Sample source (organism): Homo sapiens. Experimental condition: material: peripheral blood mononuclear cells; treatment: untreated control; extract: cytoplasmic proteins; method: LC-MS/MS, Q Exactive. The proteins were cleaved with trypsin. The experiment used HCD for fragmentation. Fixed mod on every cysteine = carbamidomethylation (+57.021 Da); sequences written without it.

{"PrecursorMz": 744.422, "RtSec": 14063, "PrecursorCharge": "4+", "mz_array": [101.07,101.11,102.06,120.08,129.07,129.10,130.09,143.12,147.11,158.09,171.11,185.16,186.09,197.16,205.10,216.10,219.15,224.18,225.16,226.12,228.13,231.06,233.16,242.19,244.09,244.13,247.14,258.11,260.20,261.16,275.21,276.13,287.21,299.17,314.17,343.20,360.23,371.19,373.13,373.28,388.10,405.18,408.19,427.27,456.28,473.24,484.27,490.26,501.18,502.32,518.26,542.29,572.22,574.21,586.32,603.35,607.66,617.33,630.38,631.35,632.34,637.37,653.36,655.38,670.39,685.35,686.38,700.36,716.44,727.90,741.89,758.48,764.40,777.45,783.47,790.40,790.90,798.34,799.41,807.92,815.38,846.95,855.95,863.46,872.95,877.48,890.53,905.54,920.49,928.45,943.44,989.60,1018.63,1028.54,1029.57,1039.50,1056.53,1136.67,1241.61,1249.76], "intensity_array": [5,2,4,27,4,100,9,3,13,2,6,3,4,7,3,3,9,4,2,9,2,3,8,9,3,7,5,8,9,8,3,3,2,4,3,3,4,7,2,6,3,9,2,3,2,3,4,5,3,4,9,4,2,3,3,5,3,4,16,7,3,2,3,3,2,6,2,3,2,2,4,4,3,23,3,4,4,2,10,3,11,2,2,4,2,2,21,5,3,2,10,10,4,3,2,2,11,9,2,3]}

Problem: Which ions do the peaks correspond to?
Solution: 147.11 = y1 +K, 260.20 = y2 +L, 373.28 = y3 +I, 502.32 = y4 +E, 630.38 = y6 +GA, 777.45 = y7 +F, 890.53 = y8 +L, 989.60 = y9 +V, 1136.67 = y10 +F, 1249.76 = y11 +L, 242.19 = b2 +KL, 700.36 = b7, 815.38 = b8 +D, 943.44 = b9 +Q, 1056.53 = b10 +I, 685.35 = b13^2 +KNA, 741.89 = b14^2 +I, 799.41 = b15^2 +D, 863.46 = b16^2 +K, 129.10 = y1-H2O, 130.09 = y1-NH3, 224.18 = b2-H2O, 225.16 = b2-NH3, 1039.50 = b10-NH3, 790.40 = b15-H2O^2, 790.90 = b15-NH3^2, 101.11 = a1, 1028.54 = a10, 228.13 = int LGG, 258.11 = int GAE, 276.13 = int FGA, 299.17 = int NAI, 314.17 = int AEI, 360.23 = int LFV, 371.19 = int GAEI, 373.13 = int QED, 405.18 = int FGAE, 427.27 = int IKNA, 101.07 = immonium Q, 102.06 = immonium E, 120.08 = immonium F

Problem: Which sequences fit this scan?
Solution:
1. KLGGSQEDQIKNAIDKLFVLFGAEILK: 99%